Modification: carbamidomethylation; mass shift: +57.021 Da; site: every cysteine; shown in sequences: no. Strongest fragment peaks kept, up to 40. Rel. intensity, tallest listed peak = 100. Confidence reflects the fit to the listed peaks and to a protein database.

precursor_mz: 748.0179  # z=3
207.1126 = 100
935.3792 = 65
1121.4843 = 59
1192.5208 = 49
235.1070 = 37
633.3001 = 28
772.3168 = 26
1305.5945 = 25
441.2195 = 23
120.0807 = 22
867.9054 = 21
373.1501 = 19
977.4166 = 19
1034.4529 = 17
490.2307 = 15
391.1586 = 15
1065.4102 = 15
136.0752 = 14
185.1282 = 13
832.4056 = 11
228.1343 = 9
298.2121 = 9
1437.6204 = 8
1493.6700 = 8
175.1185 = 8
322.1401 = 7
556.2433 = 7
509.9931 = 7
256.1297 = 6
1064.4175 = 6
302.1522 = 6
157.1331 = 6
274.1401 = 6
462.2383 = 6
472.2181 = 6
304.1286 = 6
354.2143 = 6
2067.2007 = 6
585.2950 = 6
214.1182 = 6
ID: SFSSVAGLGMLASVYTDDHER 0.99
PTMs: none | Chemical formula: C96H148N26O34S | Calculated monoisotopic mass: 2241.0372 Da | Precursor error: -2.4 ppm | Protein: Chromaffin granule amine transporter (SLC18A1, P54219) | Location: 205-225 | Protein's organism: Homo sapiens
Annotated peaks:
- y1 +R, 175.1185
- y3 +HE, 441.2195
- y4 +D, 556.2433
- y6 +TD, 772.3168
- y7 +Y, 935.3792
- y8 +V, 1034.4529
- y9 +S, 1121.4843
- y10 +A, 1192.5208
- y11 +L, 1305.5945
- y13 +GM, 1493.6700
- y16++ +AGL, 867.9054
- b2 +SF, 235.1070
- b3 +S, 322.1401
- b3-H2O, 304.1286
- b4-H2O, 391.1586
- b5-H2O, 490.2307
- a2, 207.1126
- int. LA-CO, 157.1331
- int. LA, 185.1282
- int. VAG, 228.1343
- int. SSV-H2O, 256.1297
- int. SSV, 274.1401
- int. LGM, 302.1522
- Imm-F, 120.0807
- Imm-Y, 136.0752

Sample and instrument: This sample is of Homo sapiens origin. The spectra were recorded with HCD fragmentation.